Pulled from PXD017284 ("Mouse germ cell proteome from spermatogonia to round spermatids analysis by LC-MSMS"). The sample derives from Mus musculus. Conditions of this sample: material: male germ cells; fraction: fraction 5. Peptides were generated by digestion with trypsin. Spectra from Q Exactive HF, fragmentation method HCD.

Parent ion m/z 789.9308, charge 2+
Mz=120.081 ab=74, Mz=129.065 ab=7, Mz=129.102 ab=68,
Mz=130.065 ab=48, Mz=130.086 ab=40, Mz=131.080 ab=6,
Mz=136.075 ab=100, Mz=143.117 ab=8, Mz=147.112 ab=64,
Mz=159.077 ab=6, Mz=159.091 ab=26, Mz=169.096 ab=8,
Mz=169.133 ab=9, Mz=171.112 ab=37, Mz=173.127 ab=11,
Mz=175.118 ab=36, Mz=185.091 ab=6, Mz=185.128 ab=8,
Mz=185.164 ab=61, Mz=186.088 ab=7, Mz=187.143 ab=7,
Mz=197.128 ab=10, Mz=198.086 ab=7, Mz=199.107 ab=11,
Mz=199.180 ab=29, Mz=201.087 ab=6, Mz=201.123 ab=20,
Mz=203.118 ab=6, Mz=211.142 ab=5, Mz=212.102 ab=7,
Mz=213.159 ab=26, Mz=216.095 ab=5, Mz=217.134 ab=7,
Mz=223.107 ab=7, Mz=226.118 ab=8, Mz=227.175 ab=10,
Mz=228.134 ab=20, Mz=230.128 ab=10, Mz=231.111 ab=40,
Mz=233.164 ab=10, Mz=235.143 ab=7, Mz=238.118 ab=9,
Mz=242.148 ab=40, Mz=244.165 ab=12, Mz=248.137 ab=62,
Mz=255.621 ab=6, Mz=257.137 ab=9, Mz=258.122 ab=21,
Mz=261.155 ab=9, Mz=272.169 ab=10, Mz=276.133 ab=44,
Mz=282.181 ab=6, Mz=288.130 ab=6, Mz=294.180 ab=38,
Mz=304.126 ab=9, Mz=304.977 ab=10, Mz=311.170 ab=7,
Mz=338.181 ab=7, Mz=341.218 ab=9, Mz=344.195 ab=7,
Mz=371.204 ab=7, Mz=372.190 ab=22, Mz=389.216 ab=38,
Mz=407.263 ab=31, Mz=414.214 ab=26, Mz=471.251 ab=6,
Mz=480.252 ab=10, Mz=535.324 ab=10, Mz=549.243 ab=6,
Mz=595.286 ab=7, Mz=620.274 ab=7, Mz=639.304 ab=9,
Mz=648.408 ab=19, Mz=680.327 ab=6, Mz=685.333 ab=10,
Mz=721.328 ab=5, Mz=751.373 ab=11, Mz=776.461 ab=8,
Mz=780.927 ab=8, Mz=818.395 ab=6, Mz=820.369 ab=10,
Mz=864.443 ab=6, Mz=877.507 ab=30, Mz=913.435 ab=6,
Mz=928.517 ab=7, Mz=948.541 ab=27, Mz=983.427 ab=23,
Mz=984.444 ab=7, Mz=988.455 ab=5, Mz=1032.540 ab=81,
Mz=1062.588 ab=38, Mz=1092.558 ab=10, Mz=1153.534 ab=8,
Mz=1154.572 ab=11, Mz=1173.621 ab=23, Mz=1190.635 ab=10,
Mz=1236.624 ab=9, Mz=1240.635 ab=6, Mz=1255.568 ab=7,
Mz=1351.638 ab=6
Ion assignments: y1 +K 147.11, y2 +F 294.18, y3 +L 407.26, y4 +Q 535.32, y5 +L 648.41, y6 +Q 776.46, y7 +T 877.51, y8 +A 948.54, y9 +N 1062.59, y10 +Q 1190.64, b2 +QF 276.13, b3 +L 389.22, y1-H2O 129.10, y1-NH3 130.09, y10-NH3 1173.62, b2-H2O 258.12, b3-H2O 371.20, b3-NH3 372.19, b6-NH3 685.33, b8-H2O 913.44, a2 248.14, prec-H2O 2+ 780.93, int(TQLQ) 471.25, F immonium 120.08
Ranked matches: {"QFLQNATQLQLFK": 0.99}
Mass error: -6.0 ppm; Share of listed intensity explained: 39%; Bond coverage: 11 of 12; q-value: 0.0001; Protein's organism: Mus musculus; Measured neutral mass: 1577.847 Da; Residues the ladder does not order: Q1-F2